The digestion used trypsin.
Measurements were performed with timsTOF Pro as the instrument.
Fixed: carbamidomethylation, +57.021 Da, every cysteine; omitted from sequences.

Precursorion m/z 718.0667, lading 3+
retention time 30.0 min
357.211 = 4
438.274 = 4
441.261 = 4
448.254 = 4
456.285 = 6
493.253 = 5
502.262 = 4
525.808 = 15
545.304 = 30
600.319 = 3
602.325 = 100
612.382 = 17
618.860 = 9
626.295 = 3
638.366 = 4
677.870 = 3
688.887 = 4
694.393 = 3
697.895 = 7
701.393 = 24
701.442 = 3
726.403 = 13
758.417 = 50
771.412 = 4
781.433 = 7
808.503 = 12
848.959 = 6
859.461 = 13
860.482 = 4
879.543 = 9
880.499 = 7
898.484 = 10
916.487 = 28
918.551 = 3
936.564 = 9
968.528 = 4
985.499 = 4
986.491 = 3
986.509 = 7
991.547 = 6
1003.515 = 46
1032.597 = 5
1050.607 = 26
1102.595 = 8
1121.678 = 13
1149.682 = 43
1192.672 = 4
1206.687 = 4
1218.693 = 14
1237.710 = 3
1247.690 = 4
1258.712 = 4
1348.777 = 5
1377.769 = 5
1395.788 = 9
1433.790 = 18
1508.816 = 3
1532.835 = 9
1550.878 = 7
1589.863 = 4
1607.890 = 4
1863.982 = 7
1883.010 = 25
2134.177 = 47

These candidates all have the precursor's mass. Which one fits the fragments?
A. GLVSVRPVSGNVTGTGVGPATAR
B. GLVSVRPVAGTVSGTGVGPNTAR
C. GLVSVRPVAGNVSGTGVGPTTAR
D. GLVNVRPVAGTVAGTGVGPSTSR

C, peptide GLVSVRPVAGNVSGTGVGPTTAR.

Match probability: 99%
Marked peaks:
| m/z | ion |
|---|---|
| 357.21 | b(4) |
| 438.27 | b(5)-H2O |
| 448.25 | y(4) |
| 456.29 | b(5) |
| 493.25 | y(11)-H2O^2+ |
| 502.26 | y(11)^2+ |
| 525.81 | b(11)^2+ |
| 545.30 | y(5) |
| 602.33 | y(6) |
| 612.38 | b(6) |
| 618.86 | b(13)^2+ |
| 638.37 | b(14)-H2O^2+ |
| 688.89 | b(15)-H2O^2+ |
| 697.90 | b(15)^2+ |
| 701.39 | y(7) |
| 726.40 | b(16)^2+ |
| 758.42 | y(8) |
| 808.50 | b(8) |
| 848.96 | y(18)^2+ |
| 859.46 | y(9) |
| 879.54 | b(9) |
| 898.48 | y(19)^2+ |
| 916.49 | y(10) |
| 918.55 | b(10)-H2O |
| 936.56 | b(10) |
| 985.50 | y(11)-H2O |
| 986.49 | y(11)-NH3 |
| 991.55 | y(21)^2+ |
| 1003.52 | y(11) |
| 1032.60 | b(11)-H2O |
| 1050.61 | b(11) |
| 1102.60 | y(12) |
| 1121.68 | a(12) |
| 1149.68 | b(12) |
| 1218.69 | b(13)-H2O |
| 1377.77 | b(15)-NH3 |
| 1433.79 | b(16)-H2O |
| 1532.84 | b(17)-H2O |
| 1550.88 | b(17) |
| 1589.86 | b(18)-H2O |
| 1607.89 | b(18) |
| 1883.01 | y(20) |